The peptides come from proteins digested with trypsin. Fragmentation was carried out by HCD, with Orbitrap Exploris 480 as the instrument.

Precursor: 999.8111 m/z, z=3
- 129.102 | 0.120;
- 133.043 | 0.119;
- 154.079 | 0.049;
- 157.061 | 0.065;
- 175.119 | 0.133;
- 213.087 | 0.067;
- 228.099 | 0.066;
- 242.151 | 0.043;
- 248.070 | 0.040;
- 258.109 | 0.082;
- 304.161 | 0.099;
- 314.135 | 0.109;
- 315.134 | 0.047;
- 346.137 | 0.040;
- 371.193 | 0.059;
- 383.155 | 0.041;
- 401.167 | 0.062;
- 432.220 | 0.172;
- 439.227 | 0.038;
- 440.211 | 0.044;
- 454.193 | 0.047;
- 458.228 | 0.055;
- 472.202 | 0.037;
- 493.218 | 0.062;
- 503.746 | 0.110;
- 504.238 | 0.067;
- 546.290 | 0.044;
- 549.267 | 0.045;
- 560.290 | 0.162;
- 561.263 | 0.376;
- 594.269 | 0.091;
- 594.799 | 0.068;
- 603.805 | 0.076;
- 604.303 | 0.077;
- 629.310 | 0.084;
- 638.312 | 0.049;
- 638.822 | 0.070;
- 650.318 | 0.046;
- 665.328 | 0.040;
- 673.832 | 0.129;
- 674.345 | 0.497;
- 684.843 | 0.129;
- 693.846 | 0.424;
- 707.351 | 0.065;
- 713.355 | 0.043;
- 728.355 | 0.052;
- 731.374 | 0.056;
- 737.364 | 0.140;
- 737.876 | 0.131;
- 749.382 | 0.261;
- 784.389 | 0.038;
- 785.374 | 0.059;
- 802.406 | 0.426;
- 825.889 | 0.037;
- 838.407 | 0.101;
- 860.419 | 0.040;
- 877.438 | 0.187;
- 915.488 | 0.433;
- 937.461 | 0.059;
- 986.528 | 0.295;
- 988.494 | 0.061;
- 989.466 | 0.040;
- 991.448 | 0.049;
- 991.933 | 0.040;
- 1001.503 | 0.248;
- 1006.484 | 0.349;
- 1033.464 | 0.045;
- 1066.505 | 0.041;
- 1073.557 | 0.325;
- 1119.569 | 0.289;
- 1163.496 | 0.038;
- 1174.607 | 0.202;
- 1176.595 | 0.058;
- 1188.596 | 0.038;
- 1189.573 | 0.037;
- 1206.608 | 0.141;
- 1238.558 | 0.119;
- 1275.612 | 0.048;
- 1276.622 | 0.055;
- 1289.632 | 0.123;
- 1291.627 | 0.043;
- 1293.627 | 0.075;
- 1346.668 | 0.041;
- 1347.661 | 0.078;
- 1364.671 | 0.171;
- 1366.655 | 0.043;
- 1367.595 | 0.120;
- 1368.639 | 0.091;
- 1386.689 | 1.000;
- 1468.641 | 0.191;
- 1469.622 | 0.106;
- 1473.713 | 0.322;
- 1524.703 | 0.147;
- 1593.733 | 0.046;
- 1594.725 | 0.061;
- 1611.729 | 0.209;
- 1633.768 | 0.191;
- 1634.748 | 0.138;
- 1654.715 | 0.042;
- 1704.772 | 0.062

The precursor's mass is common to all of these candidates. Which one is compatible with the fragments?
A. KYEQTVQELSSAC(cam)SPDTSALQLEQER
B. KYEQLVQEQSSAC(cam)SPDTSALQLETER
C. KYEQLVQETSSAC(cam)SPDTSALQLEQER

A
Matched b and y ions per candidate: 31 for A, 3 for B and 26 for C.

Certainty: 99%
Fragment annotation:
133.043 imm. C(cam)
175.119 y1
213.087 PD internal
242.151 LQ internal
248.070 C(cam)S internal
258.109 EQ internal
304.161 y2
314.135 PDT internal
371.193 QEL internal
401.167 SPDT internal
432.220 y3
439.227 b7++
458.228 EQTV internal
472.202 PDTSA internal
503.746 b8++
549.267 b4
560.290 b9++
561.263 y4
594.799 b10-H2O++
603.805 b10++
604.303 b10++ 13C
638.312 b11-H2O++
650.318 b5
673.832 b12-H2O++
674.345 y5
684.843 y12-H2O++
693.846 y12++
728.355 y13-H2O++
731.374 b6-H2O
737.364 y13++
749.382 b6
784.389 y6-H2O
785.374 y6-NH3
802.406 y6
860.419 b7-NH3
877.438 b7
915.488 y7
986.528 y8
989.466 b8-NH3
1006.484 b8
1033.464 b19-NH3++
1073.557 y9
1119.569 b9
1174.607 y10
1188.596 b10-H2O
1189.573 b10-NH3
1206.608 b10
1275.612 b11-H2O
1276.622 b11-H2O 13C
1289.632 y11
1293.627 b11
1346.668 b12-H2O
1364.671 b12
1386.689 y12
1473.713 y13
1524.703 b13
1593.733 b14-H2O
1594.725 b14-H2O 13C
1611.729 b14
1704.772 y15